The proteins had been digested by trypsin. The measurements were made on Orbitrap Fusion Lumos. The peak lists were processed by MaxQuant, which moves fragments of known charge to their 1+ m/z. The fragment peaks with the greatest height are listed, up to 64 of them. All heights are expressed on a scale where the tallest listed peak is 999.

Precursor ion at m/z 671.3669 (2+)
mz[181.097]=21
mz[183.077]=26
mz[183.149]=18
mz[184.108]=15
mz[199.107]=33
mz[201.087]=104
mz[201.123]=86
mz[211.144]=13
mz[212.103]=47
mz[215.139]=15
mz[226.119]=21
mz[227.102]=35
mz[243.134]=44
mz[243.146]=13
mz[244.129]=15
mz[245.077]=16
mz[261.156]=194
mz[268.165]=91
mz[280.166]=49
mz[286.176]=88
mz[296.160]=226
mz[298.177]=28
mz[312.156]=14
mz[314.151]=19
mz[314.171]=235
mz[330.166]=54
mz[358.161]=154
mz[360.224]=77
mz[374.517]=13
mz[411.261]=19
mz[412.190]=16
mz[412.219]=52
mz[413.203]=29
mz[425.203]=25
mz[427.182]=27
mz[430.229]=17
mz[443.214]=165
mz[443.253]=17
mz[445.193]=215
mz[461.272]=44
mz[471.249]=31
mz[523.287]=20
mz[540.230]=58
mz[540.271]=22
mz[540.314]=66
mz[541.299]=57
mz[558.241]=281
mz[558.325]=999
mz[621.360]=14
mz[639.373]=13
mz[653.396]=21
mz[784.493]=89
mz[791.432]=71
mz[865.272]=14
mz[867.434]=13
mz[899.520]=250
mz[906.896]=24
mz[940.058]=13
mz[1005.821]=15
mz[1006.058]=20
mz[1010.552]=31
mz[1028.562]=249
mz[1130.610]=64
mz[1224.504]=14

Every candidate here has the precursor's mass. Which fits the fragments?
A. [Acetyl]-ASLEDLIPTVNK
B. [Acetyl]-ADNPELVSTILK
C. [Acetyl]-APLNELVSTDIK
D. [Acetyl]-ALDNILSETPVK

Answer: A

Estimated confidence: 99%
Annotation: 558.325 (y_5), 558.241 (b_5), 899.520 (y_8), 1028.562 (y_9), 314.171 (b_3), 296.160 (b_3-H2O), 445.193 (internal-SLED), 261.156 (y_2), 443.214 (b_4), 358.161 (internal-LED), 201.087 (b_2), 784.493 (y_7), 286.176 (a_3), 201.123 (internal-SL), 360.224 (y_3), 540.314 (y_5-H2O), 540.230 (b_5-H2O), 541.299 (y_5-NH3), 330.166 (internal-SLE), 412.219 (internal-PTVN), 280.166 (internal-PTV-H2O), 461.272 (y_4), 243.134 (internal-LE), 199.107 (internal-PT), 1010.552 (y_9-H2O), 298.177 (internal-PTV), 183.077 (b_2-H2O), 425.203 (b_4-H2O), 653.396 (y_6-H2O), 181.097 (internal-PT-H2O), 411.261 (internal-IPTV), 183.149 (internal-IP-CO), 245.077 (internal-ED), 215.139 (internal-LE-CO), 244.129 (y_2-NH3), 312.156 (internal-SLE-H2O), 243.146 (y_2-H2O), 211.144 (internal-IP)